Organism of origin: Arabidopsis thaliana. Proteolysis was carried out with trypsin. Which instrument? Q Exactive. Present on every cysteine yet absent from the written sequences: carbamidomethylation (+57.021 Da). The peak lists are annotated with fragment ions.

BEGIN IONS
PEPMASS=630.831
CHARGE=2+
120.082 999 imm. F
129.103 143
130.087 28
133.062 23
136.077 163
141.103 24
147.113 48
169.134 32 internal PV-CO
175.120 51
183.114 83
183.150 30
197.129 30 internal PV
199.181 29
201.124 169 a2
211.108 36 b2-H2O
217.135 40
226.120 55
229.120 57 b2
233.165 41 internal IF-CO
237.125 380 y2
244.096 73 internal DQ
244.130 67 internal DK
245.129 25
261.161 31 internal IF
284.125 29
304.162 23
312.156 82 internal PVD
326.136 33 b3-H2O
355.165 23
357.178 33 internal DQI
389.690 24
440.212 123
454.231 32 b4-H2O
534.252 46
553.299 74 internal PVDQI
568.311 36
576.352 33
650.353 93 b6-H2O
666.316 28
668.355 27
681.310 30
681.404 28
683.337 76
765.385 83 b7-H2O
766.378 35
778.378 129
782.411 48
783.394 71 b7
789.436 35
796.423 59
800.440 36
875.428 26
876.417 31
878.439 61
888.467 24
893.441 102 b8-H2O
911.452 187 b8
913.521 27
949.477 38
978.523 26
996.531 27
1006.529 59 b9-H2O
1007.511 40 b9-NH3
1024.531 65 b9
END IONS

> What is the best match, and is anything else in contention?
{"EVDKPVDQIFA": 0.99}